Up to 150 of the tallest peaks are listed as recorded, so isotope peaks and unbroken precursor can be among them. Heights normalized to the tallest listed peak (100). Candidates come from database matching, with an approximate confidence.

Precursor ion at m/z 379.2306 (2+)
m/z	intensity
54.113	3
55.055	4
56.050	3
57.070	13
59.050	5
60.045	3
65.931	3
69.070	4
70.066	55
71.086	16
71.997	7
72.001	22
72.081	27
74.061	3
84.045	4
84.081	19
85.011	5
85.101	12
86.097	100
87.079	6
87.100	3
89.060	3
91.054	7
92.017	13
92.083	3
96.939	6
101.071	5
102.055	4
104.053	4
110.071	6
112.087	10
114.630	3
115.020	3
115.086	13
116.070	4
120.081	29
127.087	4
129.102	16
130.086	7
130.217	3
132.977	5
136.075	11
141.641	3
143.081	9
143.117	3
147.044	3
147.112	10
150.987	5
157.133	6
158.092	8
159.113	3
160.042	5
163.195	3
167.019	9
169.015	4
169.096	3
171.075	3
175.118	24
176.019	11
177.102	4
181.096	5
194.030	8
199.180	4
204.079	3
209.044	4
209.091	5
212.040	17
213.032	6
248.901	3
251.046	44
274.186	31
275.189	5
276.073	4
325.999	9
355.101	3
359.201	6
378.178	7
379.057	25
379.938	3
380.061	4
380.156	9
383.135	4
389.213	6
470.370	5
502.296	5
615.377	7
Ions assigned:
m/z 72.08: Imm-V
m/z 86.10: Imm-L/I
m/z 87.10: Imm-L/I isotope
m/z 112.09: Imm-R-NH3
m/z 115.09: a2
m/z 143.08: b2
m/z 158.09: y1-NH3
m/z 175.12: y1
m/z 274.19: y2
m/z 275.19: y2 isotope
m/z 389.21: y3
m/z 502.30: y4
m/z 615.38: y5
Best hit: AALIDVR
Conf.: confident, 98%
Runners-up: none close
Modified residues: none | Calculated mass: 756.4494 Da | Bonds covered: 5 of 6 | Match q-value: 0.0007 | Source protein: Chemotaxis methyl-accepting receptor HlyB-like 4HB MCP domain-containing protein (NITMOv2_4026, A0A0K2GHI9) | Residues: 115-121 | Organism: Nitrospira moscoviensis | Residues the ladder does not order: none

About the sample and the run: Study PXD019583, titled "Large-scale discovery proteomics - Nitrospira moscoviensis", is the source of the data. Sample origin: Nitrospira moscoviensis. The sample: run type: fraction series; strain: M-1; genome: NZ_CP011801.1; material: cells; medium: NOB mineral salts medium with nitrite; setting: membrane bioreactor, steady state; extract: soluble protein fraction, high pH reversed-phase fractionated; fraction: high pH fraction 3. Digest: trypsin. MS instrument: Q Exactive.